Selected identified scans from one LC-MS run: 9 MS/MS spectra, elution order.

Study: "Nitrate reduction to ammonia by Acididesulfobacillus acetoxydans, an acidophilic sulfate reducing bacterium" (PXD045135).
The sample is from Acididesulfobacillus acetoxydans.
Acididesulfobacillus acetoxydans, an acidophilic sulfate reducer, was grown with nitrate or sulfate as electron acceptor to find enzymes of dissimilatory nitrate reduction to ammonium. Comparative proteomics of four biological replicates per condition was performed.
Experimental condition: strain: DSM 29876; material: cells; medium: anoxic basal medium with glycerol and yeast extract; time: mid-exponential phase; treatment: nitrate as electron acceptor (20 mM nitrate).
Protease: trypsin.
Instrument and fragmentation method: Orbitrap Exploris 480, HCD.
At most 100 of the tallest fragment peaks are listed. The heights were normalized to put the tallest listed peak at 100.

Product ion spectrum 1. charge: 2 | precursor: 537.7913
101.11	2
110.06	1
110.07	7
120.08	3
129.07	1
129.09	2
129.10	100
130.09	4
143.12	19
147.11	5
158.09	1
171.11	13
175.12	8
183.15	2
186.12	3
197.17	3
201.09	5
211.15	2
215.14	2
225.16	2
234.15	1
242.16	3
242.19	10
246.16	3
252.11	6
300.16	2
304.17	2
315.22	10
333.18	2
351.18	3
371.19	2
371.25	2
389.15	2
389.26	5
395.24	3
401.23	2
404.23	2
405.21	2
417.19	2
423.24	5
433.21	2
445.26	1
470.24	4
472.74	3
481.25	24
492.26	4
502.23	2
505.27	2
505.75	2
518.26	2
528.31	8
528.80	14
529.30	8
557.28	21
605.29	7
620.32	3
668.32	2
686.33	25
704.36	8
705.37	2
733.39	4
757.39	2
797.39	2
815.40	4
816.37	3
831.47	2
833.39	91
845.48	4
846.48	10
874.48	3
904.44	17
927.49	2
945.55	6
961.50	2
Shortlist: {"LKFESGTHR": "high"}
Modified residues: none
Chemical formula: C47H75N15O14
Precursor error: +5.8 ppm
Protein match: Peptide chain release factor 1 (prfA, A0A8S0XAE8)
Observed mass: 1073.568 Da
Fragment annotation:
101.11 → K immonium
110.07 → H immonium
120.08 → F immonium
158.09 → y1-17
175.12 → y1
225.16 → b2-17
242.19 → b2
371.25 → b3-18
389.26 → b3
405.21 → int(KFE)
417.19 → y7^2
470.24 → y4
472.74 → y8-17^2
481.25 → y8^2
557.28 → y5
668.32 → y6-18
686.33 → y6
816.37 → y7-17
833.39 → y7
961.50 → y8
Further peaks fit a co-eluting peptide: AVAEVSNAGKE (2+), giving b2 171.11, y3 333.18, b4 371.19, y5 518.26, y6 605.29, y7 704.36, y9 904.44, b10 927.49

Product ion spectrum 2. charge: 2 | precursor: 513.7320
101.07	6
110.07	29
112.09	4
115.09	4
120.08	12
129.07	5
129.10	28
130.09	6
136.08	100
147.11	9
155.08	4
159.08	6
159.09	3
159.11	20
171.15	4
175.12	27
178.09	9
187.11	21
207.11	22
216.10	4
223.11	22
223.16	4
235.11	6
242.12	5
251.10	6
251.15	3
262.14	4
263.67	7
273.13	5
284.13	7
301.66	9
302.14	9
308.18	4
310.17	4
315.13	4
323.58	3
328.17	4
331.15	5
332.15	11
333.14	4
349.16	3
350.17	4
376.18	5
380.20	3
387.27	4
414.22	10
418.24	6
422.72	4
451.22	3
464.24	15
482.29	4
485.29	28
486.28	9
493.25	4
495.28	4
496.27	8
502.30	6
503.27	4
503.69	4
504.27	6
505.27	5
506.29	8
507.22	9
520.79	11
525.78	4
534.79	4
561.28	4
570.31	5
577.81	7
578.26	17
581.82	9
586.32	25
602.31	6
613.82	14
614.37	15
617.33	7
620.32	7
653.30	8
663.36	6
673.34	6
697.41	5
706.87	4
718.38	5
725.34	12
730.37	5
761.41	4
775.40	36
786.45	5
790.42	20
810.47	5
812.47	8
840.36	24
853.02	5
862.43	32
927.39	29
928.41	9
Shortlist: {"VSDFAMNDK": "high"}
Modified residues: none
Chemical formula: C43H67N11O16S
Precursor error: +0.6 ppm
Protein match: Activator of (R)-2-hydroxyglutaryl-CoA dehydratase (DEACI_1857, A0A8S0WNB9)
Observed mass: 1025.449 Da
Fragment annotation:
120.08 → F immonium
129.10 → y1-18
130.09 → y1-17
147.11 → y1
159.11 → a2
187.11 → b2
262.14 → y2
284.13 → b3-18
302.14 → b3
376.18 → y3
507.22 → y4
578.26 → y5
725.34 → y6
840.36 → y7
927.39 → y8

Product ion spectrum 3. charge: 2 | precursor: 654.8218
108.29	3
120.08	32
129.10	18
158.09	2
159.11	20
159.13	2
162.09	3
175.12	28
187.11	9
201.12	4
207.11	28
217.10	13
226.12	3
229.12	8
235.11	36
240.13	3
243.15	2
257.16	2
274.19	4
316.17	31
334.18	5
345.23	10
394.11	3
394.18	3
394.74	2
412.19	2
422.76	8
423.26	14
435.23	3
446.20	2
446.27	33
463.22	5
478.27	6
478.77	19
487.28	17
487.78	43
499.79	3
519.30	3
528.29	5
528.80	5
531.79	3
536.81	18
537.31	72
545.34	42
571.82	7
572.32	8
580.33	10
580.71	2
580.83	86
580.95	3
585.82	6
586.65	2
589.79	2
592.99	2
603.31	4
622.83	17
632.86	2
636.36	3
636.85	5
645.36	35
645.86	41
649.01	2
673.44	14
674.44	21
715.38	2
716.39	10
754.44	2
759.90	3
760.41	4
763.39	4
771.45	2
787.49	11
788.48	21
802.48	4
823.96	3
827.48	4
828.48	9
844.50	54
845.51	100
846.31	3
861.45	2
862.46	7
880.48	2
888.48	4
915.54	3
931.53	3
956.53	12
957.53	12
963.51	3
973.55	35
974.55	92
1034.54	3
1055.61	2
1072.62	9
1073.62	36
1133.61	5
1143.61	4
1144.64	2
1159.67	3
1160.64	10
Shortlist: {"MDM(ox)AKIEEAVR": "fairly high", "M(ox)DMAKIEEAVR": "very low"}
The fragments leave the site open.
Modified residues: oxidation on M3
Chemical formula: C53H93N15O19S2
Precursor error: +5.9 ppm
Protein match: GTP cyclohydrolase 1 (folE, A0A8S0WFR2)
Observed mass: 1307.629 Da
Fragment annotation (first sequence):
158.09 → y1-17
175.12 → y1
257.16 → y2-17
274.19 → y2
345.23 → y3
394.11 → b3
422.76 → y7^2
499.79 → y9-64^2
531.79 → y9^2
603.31 → y5
622.83 → p-64^2
716.39 → y6
827.48 → y7-17
844.50 → y7
915.54 → y8
Further peaks fit a co-eluting peptide: FSVEGNKVTAVR (2+), giving b2 235.11, b3 334.18, y4 446.27, b4 463.22, y5 545.34, y6 673.44, y7 787.49, b8 861.45, y9 973.55, y10 1072.62

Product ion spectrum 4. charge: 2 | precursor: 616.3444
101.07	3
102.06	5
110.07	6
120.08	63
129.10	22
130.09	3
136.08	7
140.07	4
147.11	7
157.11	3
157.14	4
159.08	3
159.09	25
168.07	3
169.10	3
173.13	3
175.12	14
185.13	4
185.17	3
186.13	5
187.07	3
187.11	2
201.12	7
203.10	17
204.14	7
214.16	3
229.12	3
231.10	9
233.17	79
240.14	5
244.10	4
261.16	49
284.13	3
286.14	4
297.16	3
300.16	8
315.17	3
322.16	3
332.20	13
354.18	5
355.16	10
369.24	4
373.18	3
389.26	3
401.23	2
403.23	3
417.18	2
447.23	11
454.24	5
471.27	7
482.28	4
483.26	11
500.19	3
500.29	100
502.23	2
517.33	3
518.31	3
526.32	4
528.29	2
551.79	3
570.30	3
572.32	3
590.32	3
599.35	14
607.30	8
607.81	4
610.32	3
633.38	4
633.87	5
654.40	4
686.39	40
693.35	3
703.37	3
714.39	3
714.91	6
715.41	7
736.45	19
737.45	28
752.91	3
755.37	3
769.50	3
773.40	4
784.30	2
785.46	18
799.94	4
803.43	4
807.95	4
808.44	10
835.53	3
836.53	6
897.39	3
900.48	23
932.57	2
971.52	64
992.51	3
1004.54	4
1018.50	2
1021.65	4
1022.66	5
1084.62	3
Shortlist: {"FLADVSVPAANK": "high"}
Modified residues: none
Chemical formula: C56H90N14O17
Precursor error: +10.9 ppm
Protein match: ParE toxin of type II toxin-antitoxin system, parDE (DEACI_1998, A0A8S0X665)
Observed mass: 1230.674 Da
Fragment annotation:
120.08 → F immonium
129.10 → y1-18
130.09 → y1-17
147.11 → y1
157.14 → int(LA-28)
159.08 → int(AD-28)
169.10 → int(PA)
185.13 → int(LA)
187.07 → int(AD)
187.11 → int(VS)
233.17 → a2
240.14 → int(PAA)
261.16 → b2
300.16 → int(LAD)
315.17 → y3-17
332.20 → b3
354.18 → int(PAAN)
403.23 → y4
447.23 → b4
483.26 → y5-17
500.29 → y5
599.35 → y6
686.39 → y7
785.46 → y8
900.48 → b9
971.52 → b10

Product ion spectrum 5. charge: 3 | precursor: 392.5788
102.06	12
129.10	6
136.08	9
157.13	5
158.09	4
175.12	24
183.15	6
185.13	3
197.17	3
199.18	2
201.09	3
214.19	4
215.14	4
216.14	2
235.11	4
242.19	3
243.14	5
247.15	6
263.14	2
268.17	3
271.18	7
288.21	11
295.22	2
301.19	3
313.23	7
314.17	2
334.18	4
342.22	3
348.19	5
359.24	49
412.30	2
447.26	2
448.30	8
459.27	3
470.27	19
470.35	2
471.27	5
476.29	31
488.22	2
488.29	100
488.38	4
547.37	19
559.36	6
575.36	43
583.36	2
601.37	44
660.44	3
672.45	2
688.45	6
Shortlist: {"KLAYVLEAIR": "high"}
Modified residues: none
Chemical formula: C55H94N14O14
Precursor error: +6.1 ppm
Protein match: Large ribosomal subunit protein uL10 (rplJ, A0A8S0WWA0)
Observed mass: 1174.715 Da
Fragment annotation:
102.06 → E immonium
136.08 → Y immonium
157.13 → int(LA-28)
158.09 → y1-17
175.12 → y1
185.13 → int(LA)
201.09 → int(EA)
214.19 → a2
215.14 → int(LE-28)
235.11 → int(AY)
242.19 → b2
243.14 → int(LE)
263.14 → int(YV)
271.18 → y2-17
288.21 → y2
295.22 → b3-18
301.19 → y5^2
313.23 → b3
314.17 → int(LEA)
334.18 → int(AYV)
342.22 → y3-17
348.19 → int(LAY)
359.24 → y3
448.30 → a4
459.27 → b4-17
470.27 → y4-18
476.29 → b4
488.29 → y4
547.37 → a5
575.36 → b5
583.36 → y5-18
601.37 → y5
688.45 → b6

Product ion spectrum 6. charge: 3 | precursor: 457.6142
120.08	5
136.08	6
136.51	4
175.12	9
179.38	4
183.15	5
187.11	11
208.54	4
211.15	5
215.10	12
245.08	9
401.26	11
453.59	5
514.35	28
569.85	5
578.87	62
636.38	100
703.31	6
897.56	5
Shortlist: {"VDELIFLRPIR": "high"}
Modified residues: none
Chemical formula: C64H107N17O16
Precursor error: +9.2 ppm
Protein match: Acyl-CoA hydrolase (DEACI_0894, A0A8S0WEL1)
Observed mass: 1369.821 Da
Fragment annotation:
120.08 → F immonium
175.12 → y1
183.15 → int(PI-28)
187.11 → a2
211.15 → int(PI)
215.10 → b2
245.08 → int(DE)
401.26 → y6^2
514.35 → y8^2
578.87 → y9^2
636.38 → y10^2

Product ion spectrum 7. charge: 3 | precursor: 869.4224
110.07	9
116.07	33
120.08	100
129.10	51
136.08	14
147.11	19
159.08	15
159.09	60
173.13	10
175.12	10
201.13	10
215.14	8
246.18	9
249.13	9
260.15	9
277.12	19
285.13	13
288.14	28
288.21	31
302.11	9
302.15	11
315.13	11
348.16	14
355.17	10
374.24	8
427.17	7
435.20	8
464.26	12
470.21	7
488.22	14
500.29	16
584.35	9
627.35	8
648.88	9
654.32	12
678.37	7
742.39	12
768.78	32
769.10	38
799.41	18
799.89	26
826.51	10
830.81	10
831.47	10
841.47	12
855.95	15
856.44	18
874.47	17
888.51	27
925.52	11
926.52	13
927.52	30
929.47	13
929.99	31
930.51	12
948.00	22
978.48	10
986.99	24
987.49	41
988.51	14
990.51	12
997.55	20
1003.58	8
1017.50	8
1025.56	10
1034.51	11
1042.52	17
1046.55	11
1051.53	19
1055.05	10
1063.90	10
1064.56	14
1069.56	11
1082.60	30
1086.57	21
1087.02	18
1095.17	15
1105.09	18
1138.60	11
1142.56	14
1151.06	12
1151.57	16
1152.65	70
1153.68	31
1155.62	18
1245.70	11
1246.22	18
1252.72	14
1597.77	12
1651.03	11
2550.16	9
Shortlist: {"GTFEAQDFIDDDGIGHGPFNVQVK": "fairly high"}
Modified residues: none
Chemical formula: C116H168N30O39
Precursor error: +14.1 ppm
Protein match: Hydantoin utilization protein B (DEACI_1482, A0A8S0W7J1)
Observed mass: 2605.245 Da
Fragment annotation:
110.07 → H immonium
120.08 → F immonium
129.10 → y1-18
147.11 → y1
159.08 → b2
246.18 → y2
288.14 → b3-18
302.15 → int(GPF)
315.13 → int(AQD)
348.16 → int(FEA)
374.24 → y3
435.20 → b4
488.22 → b5-18
799.41 → y15^2
831.47 → y7
855.95 → y16^2
888.51 → y8
929.47 → y17^2
978.48 → y18-17^2
986.99 → y18^2
987.49 → y18^2 M+1
1025.56 → y9
1082.60 → y10
1142.56 → y21-17^2
1151.06 → y21^2
1597.77 → y15

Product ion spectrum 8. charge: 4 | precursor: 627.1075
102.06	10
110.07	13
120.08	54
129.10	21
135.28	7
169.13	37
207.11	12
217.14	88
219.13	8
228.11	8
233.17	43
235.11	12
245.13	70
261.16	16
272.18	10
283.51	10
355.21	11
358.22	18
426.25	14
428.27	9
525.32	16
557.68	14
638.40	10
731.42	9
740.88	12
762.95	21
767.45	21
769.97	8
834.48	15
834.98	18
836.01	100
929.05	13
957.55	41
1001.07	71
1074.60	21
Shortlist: {"IMIFSGGEPLLRPDIVELVAHAK": "fairly high"}
Modified residues: none
Chemical formula: C115H189N29O31S
Precursor error: +7.3 ppm
Protein match: Coenzyme PQQ synthesis protein E (DEACI_2421, A0A8S0VXB5)
Observed mass: 2504.401 Da
Fragment annotation:
102.06 → E immonium
110.07 → H immonium
120.08 → F immonium
129.10 → y1-18
207.11 → int(FS-28)
217.14 → a2
233.17 → int(IF-28)
235.11 → int(FS)
245.13 → b2
261.16 → int(IF)
355.21 → y3
358.22 → b3
426.25 → y4
525.32 → y5
557.68 → y15^3
638.40 → y6
767.45 → y7
836.01 → y15^2
929.05 → y17^2
957.55 → y18^2
1001.07 → y19^2
1074.60 → y20^2

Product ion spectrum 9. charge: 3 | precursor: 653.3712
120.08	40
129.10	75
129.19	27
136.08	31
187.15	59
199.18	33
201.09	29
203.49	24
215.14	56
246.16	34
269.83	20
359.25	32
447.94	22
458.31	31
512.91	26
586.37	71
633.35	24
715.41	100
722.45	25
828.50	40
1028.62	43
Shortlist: {"GNFGEIQLASLLEQVLAR": "fairly high"}
Modified residues: none
Chemical formula: C87H144N24O27
Precursor error: +14.5 ppm
Protein match: DNA recombination RmuC (DEACI_4032, A0A8S0WA76)
Observed mass: 1957.092 Da
Fragment annotation:
120.08 → F immonium
246.16 → y2
359.25 → y3
458.31 → y4
586.37 → y5
715.41 → y6
828.50 → y7
1028.62 → y9